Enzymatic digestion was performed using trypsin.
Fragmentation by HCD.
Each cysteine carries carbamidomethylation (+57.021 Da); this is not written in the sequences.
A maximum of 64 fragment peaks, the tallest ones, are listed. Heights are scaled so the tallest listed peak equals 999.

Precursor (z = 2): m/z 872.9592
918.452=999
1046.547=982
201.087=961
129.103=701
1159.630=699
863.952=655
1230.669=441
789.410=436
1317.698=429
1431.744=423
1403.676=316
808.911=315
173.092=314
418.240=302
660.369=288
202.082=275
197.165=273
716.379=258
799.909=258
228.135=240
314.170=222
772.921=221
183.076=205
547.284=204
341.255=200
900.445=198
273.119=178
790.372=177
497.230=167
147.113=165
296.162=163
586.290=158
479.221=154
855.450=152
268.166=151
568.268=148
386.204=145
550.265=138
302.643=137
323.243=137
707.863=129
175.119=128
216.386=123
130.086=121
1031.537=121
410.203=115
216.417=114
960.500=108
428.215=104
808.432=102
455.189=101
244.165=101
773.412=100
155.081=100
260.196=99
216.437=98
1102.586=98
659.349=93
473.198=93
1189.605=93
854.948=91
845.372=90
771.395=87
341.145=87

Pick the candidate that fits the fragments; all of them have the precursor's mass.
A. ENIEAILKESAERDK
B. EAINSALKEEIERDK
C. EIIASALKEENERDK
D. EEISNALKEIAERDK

B; EAINSALKEEIERDK. Series b and y, matched ions: 5 for A, 19 for B, 6 for C and 5 for D.

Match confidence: 99%
What each peak is:
y1-H2O: 129.103
y1-NH3: 130.086
y1: 147.113
a2: 173.092
b2-H2O: 183.076
b2: 201.087
NS internal: 202.082
IN internal: 228.135
NSA internal: 273.119
b3-H2O: 296.162
b3: 314.170
AINS internal: 386.204
b4-H2O: 410.203
y3: 418.240
b4: 428.215
b5-H2O: 497.230
y4: 547.284
b6-H2O: 568.268
y11^2: 659.349
y5: 660.369
y12-NH3^2: 707.863
y12^2: 716.379
y6-H2O: 771.395
y13^2: 772.921
y6: 789.410
b14^2: 799.909
y14^2: 808.432
precursor-H2O^2: 863.952
y7-H2O: 900.445
y7: 918.452
y8: 1046.547
y9: 1159.630
y10: 1230.669
y11: 1317.698
y12: 1431.744